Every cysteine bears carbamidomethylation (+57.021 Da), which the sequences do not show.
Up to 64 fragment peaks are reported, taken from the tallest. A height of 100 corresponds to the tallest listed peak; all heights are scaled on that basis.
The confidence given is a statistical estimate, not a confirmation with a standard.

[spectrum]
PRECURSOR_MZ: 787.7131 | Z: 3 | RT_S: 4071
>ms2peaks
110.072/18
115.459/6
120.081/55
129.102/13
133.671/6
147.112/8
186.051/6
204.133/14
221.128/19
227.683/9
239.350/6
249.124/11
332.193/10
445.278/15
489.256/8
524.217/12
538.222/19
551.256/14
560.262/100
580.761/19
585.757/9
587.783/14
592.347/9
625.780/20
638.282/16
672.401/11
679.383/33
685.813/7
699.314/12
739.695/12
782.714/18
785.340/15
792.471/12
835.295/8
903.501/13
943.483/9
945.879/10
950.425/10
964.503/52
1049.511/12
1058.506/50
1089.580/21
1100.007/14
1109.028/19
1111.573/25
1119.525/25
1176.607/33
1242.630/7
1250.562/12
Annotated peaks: y1 +K (147.112), y2 +G (204.133), y3 +Q (332.193), y4 +L (445.278), y5 +F (592.347), y6 +S (679.383), y7 +I (792.471), y9 +GD (964.503), y10 +F (1111.573), y11 +M (1242.630), b4 (489.256), b12 (1119.525), b12^2+ (560.262), b13 +M (1250.562), b13^2+ (625.780), b14^2+ +F (699.314), b16^2+ +GD (785.340), y1-18 (129.102), b12-18^2+ (551.256), imm H (110.072), imm F (120.081)
Rank 1: HTIHIGSGGGSDMFGDISFLQGK (very high)
Modifications: none | Elemental formula: C103H157N29O33S | Mass error: -1.9 ppm | Explained intensity: 55% | Cleavages seen: 11 of 22 | Precursor neutral mass: 2360.117 Da | Order taken from the database: H1-H4, I5-D12, G15-D16

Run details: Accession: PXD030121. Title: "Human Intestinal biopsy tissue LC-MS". Origin (species): Homo sapiens. The sample: material: colon biopsy tissue; clinical group: severe ulcerative colitis; treatment: none (no infliximab history). Peptides were produced with trypsin as the protease. MS2 spectra: HCD, acquired on Orbitrap Exploris 480.